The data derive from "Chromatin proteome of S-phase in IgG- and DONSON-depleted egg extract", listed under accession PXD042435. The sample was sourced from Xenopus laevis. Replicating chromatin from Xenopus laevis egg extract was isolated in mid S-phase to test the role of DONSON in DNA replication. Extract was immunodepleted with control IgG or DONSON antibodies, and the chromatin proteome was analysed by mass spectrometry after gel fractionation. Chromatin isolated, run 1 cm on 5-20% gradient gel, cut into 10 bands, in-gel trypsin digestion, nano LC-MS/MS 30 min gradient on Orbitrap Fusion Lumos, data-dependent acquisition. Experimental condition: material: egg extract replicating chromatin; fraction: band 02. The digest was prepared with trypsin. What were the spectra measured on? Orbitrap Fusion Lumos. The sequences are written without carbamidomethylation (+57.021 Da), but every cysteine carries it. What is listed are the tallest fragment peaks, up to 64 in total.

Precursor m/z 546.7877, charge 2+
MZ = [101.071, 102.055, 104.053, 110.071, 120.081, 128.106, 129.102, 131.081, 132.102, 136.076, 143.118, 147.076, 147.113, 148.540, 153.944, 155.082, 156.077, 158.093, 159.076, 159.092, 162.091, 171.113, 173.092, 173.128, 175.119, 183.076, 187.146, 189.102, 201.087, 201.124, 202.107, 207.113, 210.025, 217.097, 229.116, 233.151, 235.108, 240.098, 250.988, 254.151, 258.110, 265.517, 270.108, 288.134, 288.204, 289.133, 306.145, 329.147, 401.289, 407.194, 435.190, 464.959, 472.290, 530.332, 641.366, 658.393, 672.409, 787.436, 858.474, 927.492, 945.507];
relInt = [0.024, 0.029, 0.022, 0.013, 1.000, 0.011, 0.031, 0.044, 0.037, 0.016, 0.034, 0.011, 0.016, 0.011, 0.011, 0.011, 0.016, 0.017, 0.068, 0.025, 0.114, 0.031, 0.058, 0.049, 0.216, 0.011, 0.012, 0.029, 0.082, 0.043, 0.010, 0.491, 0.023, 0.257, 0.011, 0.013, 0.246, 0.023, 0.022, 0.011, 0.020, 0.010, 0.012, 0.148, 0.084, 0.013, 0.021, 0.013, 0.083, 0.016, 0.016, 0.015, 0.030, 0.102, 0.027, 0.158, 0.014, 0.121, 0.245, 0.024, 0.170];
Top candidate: FSAEQELIR (confidence 0.99)
Chemical formula: C48H77N13O16 | Calculated monoisotopic mass: 1091.5611 Da | Precursor error: -0.3 ppm | Cleavages seen: 8 of 8 | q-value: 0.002 | Precursor neutral mass: 1091.561 Da | Stretches of unproven order: none
Peak annotations:
  175.12 y1
  288.20 y2
  401.29 y3
  530.33 y4
  658.39 y5
  787.44 y6
  858.47 y7
  945.51 y8
  235.11 b2
  306.15 b3
  435.19 b4
  158.09 y1-NH3
  641.37 y5-NH3
  927.49 y8-H2O
  217.10 b2-H2O
  288.13 b3-H2O
  207.11 a2
  407.19 a4
  131.08 internal-SA-CO
  159.08 internal-SA
  173.09 internal-AE-CO
  183.08 internal-AE-H2O
  201.09 internal-AE
  240.10 internal-EQ-H2O
  258.11 internal-EQ
  329.15 internal-AEQ
  101.07 Imm-Q
  102.06 Imm-E
  120.08 Imm-F